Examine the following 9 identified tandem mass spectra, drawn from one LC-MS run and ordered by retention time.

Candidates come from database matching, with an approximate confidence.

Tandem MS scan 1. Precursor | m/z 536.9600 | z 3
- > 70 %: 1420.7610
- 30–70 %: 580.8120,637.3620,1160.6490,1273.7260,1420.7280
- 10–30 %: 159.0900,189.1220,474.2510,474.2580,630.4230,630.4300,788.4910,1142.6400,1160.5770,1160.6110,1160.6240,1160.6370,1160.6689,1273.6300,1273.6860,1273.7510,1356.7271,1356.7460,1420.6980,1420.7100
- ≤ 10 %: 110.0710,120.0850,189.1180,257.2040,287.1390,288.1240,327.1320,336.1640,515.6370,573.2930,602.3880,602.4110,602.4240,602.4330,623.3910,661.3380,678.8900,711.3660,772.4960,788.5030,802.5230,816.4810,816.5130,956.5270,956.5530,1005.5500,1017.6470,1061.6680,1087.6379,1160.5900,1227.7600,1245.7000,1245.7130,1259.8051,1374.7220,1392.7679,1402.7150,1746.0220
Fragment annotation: y2 = 189.1220, y3 = 336.1640, b5 = 630.4230, b6 = 816.4810, b10 = 1160.6240, b10++ = 580.8120, b11 = 1273.6860, b11++ = 637.3620, b12 = 1420.7280, b2-NH3 = 287.1390, b8-H2O = 956.5530, b10-H2O = 1142.6400, b12-CH4SO = 1356.7460, b12-H2O = 1402.7150, a1 = 120.0850, a5 = 602.4110, a6 = 788.4910, a11 = 1245.7000, W immonium = 159.0900
ID: FRKVVWGTADIM[Oxidation]IG (fairly high)
Chemical formula: C74H117N19O19S
Calculated monoisotopic mass: 1607.8494 Da
Intensity explained: 36%
Bonds covered: 5 of 13

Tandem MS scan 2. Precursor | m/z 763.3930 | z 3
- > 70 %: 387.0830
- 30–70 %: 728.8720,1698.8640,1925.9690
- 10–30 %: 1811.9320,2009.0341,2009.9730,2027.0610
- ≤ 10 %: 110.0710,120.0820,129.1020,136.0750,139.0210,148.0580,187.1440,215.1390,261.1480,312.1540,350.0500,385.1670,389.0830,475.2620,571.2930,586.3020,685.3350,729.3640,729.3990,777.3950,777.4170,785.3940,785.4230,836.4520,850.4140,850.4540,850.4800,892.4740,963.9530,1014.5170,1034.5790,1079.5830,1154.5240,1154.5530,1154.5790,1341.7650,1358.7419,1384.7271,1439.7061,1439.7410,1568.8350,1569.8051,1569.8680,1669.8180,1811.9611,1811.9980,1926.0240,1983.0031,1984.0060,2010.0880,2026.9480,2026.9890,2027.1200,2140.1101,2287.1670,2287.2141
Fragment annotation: y1 = 148.0580, y2 = 261.1480, b9 = 1079.5830, b12++ = 728.8720, b13 = 1569.8051, b13++ = 785.4230, b14 = 1698.8640, b15 = 1811.9320, b16++ = 963.9530, b17++ = 1014.5170, b12-NH3 = 1439.7061, b17-H2O = 2009.9730, PTGE internal = 385.1670, Y immonium = 136.0750, b12++ iso1 = 729.3640
ID: VWPRRPTGEVYDIEIDTLE (fairly high)
Chemical formula: C103H158N26O33
Calculated monoisotopic mass: 2287.1485 Da
Intensity explained: 29%
Bonds covered: 8 of 18

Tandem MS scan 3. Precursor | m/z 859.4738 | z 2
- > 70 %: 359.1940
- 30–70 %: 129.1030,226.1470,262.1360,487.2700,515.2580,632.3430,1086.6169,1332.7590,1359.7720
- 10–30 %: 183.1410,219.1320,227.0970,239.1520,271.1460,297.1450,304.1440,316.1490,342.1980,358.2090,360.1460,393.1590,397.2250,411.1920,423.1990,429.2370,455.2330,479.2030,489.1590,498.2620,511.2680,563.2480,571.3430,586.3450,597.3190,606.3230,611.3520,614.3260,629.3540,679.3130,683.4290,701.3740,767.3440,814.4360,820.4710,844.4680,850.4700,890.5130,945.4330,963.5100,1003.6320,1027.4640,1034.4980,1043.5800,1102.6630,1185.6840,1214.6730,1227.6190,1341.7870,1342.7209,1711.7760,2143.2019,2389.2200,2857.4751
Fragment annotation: y2 = 262.1360, y3 = 359.1940, y5 = 571.3430, y10 = 1086.6169, y11 = 1185.6840, y12 = 1332.7590, b5 = 632.3430, b9 = 1034.4980, b12 = 1359.7720, b4-H2O = 515.2580, b5-H2O = 614.3260, b6-H2O = 701.3740, b7-H2O = 814.4360, b12-H2O = 1341.7870, b12-NH3 = 1342.7209, a3 = 358.2090, precursor-H2O++ = 850.4700, ISD internal = 316.1490, DLL internal = 342.1980, ISDL internal = 429.2370
ID: EQKFVSISDLLVPKD (high)
Chemical formula: C78H128N18O25
Calculated monoisotopic mass: 1716.9298 Da
Intensity explained: 40%
Bonds covered: 7 of 14

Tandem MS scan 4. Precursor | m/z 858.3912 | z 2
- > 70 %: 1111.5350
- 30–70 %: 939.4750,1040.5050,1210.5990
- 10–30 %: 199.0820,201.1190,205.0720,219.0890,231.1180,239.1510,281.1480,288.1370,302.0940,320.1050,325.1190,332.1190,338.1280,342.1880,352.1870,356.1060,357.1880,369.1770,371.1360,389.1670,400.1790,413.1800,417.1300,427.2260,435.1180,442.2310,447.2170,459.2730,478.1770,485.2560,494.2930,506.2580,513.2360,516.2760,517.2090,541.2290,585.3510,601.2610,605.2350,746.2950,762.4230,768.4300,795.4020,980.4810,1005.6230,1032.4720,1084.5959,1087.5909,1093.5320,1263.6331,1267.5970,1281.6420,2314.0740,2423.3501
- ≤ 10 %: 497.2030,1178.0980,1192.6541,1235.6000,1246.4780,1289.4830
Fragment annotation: y4 = 494.2930, y6 = 795.4020, y8 = 939.4750, y9 = 1040.5050, y10 = 1111.5350, y11 = 1210.5990, y12 = 1281.6420, b4 = 435.1180, b6 = 605.2350, y10-H2O = 1093.5320, y12-H2O = 1263.6331, b6-CH4SO = 541.2290
ID: DDGM[Oxidation]AVATGSWDSFLK (fairly high)
Chemical formula: C74H110N18O27S
Calculated monoisotopic mass: 1714.7509 Da
Intensity explained: 36%
Bonds covered: 7 of 15

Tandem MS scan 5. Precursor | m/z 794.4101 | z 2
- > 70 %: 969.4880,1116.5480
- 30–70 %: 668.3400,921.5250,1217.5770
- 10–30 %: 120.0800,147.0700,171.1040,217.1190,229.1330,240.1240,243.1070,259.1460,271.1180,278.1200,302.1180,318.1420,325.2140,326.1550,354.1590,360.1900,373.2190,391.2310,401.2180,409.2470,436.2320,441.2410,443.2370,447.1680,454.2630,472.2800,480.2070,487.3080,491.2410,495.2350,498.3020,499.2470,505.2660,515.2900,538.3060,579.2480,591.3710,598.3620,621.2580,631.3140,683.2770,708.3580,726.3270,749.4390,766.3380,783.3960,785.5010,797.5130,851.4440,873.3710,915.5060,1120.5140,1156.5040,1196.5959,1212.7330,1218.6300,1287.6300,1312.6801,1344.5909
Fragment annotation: y3 = 391.2310, y4 = 505.2660, y5 = 668.3400, y6 = 783.3960, y8 = 969.4880, y9 = 1116.5480, y10 = 1217.5770, b5 = 472.2800, y3-H2O = 373.2190, y6-NH3 = 766.3380, y11-H2O = 1312.6801, b5-H2O = 454.2630, F immonium = 120.0800
ID: LGSLTFSVDYNFPK (high)
Chemical formula: C75H110N16O22
Calculated monoisotopic mass: 1586.7981 Da
Intensity explained: 31%
Bonds covered: 7 of 13

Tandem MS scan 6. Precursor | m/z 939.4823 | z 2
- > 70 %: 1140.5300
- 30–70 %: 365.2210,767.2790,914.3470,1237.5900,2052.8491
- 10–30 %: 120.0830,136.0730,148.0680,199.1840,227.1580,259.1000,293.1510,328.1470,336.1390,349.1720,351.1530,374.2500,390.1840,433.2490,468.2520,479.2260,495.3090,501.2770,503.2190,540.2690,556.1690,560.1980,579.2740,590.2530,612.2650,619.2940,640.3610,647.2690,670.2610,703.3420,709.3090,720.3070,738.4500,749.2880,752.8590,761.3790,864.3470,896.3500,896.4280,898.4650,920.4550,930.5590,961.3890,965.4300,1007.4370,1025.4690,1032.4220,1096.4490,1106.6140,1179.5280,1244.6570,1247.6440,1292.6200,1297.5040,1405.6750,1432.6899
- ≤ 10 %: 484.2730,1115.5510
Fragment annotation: y7 = 738.4500, b3 = 374.2500, b10 = 1140.5300, b11 = 1237.5900, b11++ = 619.2940, b13 = 1405.6750, b13++ = 703.3420, a2 = 199.1840, PNH internal = 349.1720, PPAV internal = 365.2210, F immonium = 120.0830
ID: IIFPNHACEDPPAVLLE (fairly high)
Chemical formula: C86H132N20O25S
Calculated monoisotopic mass: 1876.9393 Da
Intensity explained: 27%
Bonds covered: 4 of 16

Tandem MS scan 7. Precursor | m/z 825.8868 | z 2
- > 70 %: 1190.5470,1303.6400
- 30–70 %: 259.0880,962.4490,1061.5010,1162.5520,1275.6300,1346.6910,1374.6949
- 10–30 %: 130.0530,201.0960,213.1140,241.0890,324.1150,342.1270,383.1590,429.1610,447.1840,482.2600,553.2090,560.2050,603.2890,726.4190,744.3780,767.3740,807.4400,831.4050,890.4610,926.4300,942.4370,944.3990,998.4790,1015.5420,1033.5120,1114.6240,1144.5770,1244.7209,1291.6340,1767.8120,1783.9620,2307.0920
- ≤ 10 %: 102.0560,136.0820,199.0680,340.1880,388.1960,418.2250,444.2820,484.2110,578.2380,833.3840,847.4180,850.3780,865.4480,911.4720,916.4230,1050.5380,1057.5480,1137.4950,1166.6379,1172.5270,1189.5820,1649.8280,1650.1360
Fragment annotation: y11 = 1291.6340, b1 = 130.0530, b4 = 447.1840, b5 = 578.2380, b7 = 847.4180, b8 = 962.4490, b9 = 1061.5010, b10 = 1190.5470, b11 = 1303.6400, b12 = 1374.6949, b4-H2O = 429.1610, b5-H2O = 560.2050, b10-H2O = 1172.5270, a1 = 102.0560, a9 = 1033.5120, a12 = 1346.6910, AE internal = 201.0960
ID: [Acetyl]-STESMIRDVELAEE (high)
Chemical formula: C67H111N17O29S
Calculated monoisotopic mass: 1649.7454 Da
Intensity explained: 45%
Bonds covered: 10 of 13

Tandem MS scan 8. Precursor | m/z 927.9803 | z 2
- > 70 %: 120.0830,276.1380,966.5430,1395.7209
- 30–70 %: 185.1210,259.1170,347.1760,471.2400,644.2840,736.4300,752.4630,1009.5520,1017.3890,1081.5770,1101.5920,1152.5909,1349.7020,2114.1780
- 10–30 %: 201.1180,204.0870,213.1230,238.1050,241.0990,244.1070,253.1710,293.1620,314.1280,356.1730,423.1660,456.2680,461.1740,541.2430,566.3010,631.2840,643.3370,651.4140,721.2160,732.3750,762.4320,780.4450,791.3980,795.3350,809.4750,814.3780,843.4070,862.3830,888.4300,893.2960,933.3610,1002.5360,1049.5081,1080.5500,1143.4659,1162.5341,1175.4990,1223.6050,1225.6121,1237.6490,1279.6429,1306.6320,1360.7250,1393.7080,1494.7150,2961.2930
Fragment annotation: y8 = 966.5430, y9 = 1081.5770, y10 = 1152.5909, y11 = 1223.6050, y13 = 1395.7209, b2 = 276.1380, b3 = 347.1760, b10 = 1002.5360, b2-NH3 = 259.1170, F immonium = 120.0830
ID: FQALGDAADIRFVYTPA (fairly high)
Chemical formula: C86H127N21O25
Calculated monoisotopic mass: 1853.9312 Da
Intensity explained: 30%
Bonds covered: 8 of 16

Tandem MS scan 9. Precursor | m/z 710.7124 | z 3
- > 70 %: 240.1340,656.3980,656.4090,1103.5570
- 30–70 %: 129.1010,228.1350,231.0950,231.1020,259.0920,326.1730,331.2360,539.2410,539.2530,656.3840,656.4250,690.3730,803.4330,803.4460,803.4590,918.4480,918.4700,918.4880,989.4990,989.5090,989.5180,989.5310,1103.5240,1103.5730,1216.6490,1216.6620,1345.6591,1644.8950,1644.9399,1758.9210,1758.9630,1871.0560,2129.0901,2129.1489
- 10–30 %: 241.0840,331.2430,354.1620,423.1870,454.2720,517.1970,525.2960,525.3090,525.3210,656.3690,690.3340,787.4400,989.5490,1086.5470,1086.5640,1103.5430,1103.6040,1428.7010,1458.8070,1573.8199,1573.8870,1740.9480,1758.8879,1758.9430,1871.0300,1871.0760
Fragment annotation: y3 = 331.2360, y6 = 656.3980, y13 = 1458.8070, y14 = 1573.8870, y14++ = 787.4400, y15 = 1644.8950, y16 = 1758.9430, b2 = 259.0920, y16-H2O = 1740.9480, b2-H2O = 241.0840, b3-H2O = 354.1620, b5-H2O = 539.2410, a2 = 231.0950
ID: EELNADLFRGTLDPVEKAL (fairly high)
Chemical formula: C94H152N24O32
Calculated monoisotopic mass: 2129.1004 Da
Intensity explained: 19%
Bonds covered: 7 of 18

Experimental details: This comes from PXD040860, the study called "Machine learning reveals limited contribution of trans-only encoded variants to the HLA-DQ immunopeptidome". Sample source (organism): Homo sapiens. Sample details: run type: fraction series; strain: IHW09063; material: HLA-homozygous B lymphoblastoid cells; medium: RPMI with 15% fetal bovine serum and sodium pyruvate; extract: HLA-DQ-bound peptides (SPVL3 antibody affinity eluate); fraction: RP-HPLC fraction 24. Sample preparation did not include digestion with a protease. MS instrument: TripleTOF 5600.